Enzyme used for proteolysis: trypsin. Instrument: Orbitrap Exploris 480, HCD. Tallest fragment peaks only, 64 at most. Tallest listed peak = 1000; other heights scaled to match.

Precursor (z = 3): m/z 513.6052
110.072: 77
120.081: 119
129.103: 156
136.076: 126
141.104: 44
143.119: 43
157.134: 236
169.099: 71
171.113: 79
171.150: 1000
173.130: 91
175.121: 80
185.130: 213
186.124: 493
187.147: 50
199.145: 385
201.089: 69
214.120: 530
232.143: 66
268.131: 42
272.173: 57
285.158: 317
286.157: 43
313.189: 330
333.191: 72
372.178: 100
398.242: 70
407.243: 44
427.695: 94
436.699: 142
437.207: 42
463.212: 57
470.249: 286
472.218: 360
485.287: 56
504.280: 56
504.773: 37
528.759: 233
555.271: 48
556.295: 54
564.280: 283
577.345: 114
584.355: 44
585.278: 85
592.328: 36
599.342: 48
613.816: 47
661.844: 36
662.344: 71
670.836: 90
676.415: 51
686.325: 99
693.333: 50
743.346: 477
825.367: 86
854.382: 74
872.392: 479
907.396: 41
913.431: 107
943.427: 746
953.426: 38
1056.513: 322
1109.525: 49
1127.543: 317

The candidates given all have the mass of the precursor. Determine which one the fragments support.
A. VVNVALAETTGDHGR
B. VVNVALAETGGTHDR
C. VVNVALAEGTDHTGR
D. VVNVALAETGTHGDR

Option C: VVNVALAEGTDHTGR. b and y ion matches: 16 for A, 16 for B, 20 for C and 16 for D.

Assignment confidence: 0.99
Fragment ions:
ion	m/z
imm(H)	110.072
internal VA-28	143.119
internal AL-28	157.134
internal VA	171.113
a2	171.150
y1	175.121
internal AL	185.130
internal VN-28	186.124
b2	199.145
internal AE	201.089
internal VN	214.120
y2	232.143
internal NVA	285.158
b3	313.189
y3	333.191
y7(2+)	372.178
internal NVAL	398.242
y8-18(2+)	427.695
y8(2+)	436.699
y9-18(2+)	463.212
y4	470.249
y9(2+)	472.218
y10(2+)	528.759
y11-18(2+)	555.271
y11(2+)	564.280
y5	585.278
y12(2+)	613.816
y13(2+)	670.836
y6	686.325
y7	743.346
y8-18	854.382
y8	872.392
y9	943.427
y10	1056.513
y11	1127.543